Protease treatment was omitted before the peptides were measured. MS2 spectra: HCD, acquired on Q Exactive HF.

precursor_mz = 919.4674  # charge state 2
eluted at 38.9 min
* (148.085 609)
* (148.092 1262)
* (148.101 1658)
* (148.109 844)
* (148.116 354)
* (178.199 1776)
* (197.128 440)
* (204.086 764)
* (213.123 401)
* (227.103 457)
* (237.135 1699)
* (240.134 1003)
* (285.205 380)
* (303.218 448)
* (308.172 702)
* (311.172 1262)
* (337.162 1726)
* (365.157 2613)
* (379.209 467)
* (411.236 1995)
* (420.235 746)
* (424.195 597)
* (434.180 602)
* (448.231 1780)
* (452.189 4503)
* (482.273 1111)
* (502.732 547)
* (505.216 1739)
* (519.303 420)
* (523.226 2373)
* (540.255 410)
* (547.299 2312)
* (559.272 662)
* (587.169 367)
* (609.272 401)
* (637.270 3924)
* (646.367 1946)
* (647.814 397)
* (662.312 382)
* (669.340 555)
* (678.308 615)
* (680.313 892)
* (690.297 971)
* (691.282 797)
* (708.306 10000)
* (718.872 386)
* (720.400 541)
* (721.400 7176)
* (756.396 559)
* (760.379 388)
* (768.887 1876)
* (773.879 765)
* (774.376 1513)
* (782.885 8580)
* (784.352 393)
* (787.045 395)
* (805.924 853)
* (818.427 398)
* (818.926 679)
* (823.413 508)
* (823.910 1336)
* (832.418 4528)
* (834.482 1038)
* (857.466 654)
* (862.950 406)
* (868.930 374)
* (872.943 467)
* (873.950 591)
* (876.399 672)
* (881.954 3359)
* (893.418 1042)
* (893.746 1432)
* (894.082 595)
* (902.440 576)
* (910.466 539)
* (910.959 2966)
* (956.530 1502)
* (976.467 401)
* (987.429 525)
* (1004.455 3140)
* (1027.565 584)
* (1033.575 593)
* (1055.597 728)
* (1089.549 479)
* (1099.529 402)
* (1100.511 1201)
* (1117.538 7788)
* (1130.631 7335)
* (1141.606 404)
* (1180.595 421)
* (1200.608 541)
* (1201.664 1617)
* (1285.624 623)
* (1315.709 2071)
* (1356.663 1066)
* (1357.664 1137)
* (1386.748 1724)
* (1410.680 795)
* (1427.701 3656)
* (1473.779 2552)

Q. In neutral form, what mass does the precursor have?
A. First m/z − 1.00728, then × 2: 1836.920 Da.

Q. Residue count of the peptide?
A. Its length is 19 residues.

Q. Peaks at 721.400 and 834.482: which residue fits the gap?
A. A difference of 113.082 is observed; it matches leucine or isoleucine (L/I), residue mass 113.084.

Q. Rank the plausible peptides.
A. (ac)-ANHSANAPAQIPAAAHVVG [secure, 99%]

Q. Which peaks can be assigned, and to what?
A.
mz,ion
411.24,y4
482.27,y5
721.40,y8
834.48,y9
1033.58,y11
1130.63,y12
1201.66,y13
1315.71,y14
1386.75,y15
1473.78,y16
805.92,y17++
862.95,y18++
365.16,b3
452.19,b4
523.23,b5
637.27,b6
708.31,b7
876.40,b9
1004.46,b10
502.73,b10++
1117.54,b11
559.27,b11++
1285.62,b13
1356.66,b14
1427.70,b15
782.89,b16++
832.42,b17++
881.95,b18++
434.18,b4-H2O
505.22,b5-H2O
690.30,b7-H2O
691.28,b7-NH3
987.43,b10-NH3
1099.53,b11-H2O
1100.51,b11-NH3
1410.68,b15-NH3
773.88,b16-H2O++
774.38,b16-NH3++
823.41,b17-H2O++
823.91,b17-NH3++
872.94,b18-H2O++
337.16,a3
424.20,a4
609.27,a6
680.31,a7
976.47,a10
1089.55,a11
910.47,p-H2O++
910.96,p-NH3++
237.14,int HV
240.13,int APA
308.17,int AHV
311.17,int PAAA
379.21,int AAHV
448.23,int PAAAH
547.30,int PAAAHV
1357.66,b14 13C